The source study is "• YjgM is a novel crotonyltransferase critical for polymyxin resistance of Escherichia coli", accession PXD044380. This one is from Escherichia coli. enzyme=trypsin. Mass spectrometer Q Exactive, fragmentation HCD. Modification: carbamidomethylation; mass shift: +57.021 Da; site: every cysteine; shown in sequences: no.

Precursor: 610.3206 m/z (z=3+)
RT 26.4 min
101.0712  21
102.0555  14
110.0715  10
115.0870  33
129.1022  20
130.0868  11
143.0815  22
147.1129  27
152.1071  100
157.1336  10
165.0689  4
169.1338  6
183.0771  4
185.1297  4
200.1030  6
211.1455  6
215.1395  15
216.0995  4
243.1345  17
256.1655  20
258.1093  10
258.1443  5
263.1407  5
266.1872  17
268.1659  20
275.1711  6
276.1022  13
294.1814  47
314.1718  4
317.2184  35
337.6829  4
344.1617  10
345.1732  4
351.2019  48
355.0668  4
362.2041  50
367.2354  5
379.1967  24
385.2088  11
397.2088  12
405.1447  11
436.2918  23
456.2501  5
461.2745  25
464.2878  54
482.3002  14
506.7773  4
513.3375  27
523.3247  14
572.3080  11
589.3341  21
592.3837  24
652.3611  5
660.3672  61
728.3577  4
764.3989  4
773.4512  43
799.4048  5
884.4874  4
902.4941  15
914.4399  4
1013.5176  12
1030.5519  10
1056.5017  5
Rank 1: AAIEAK[Crotonyl]M[Oxidation]QELAQVSQK
Assignment confidence: 0.99
Formula: C78H133N21O27S | Theoretical neutral mass: 1827.9400 Da | Backbone bonds with an ion: 14 of 15 | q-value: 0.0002 | Neutral mass: 1827.940 Da | Stretches of unproven order: none
What each peak is: immonium Q 101.0712; immonium E 102.0555; a2+ 115.0870; y1-H2O+ 129.1022; y1-NH3+ 130.0868; b2+ 143.0815; y1+ 147.1129; b3+ 256.1655; y2-NH3+ 258.1443; y2+ 275.1711; internal-AIE 314.1718; y3-NH3+ 345.1732; y3+ 362.2041; internal-EAK[Crotonyl]-H2O 379.1967; b4+ 385.2088; internal-EAK[Crotonyl] 397.2088; internal-M[Oxidation]QE 405.1447; b5+ 456.2501; y4+ 461.2745; y9-H2O++ 506.7773; y5-NH3+ 572.3080; y5+ 589.3341; b6+ 652.3611; y6+ 660.3672; y7+ 773.4512; b7+ 799.4048; y8-H2O+ 884.4874; y8+ 902.4941; y9-NH3+ 1013.5176; y9+ 1030.5519; b9+ 1056.5017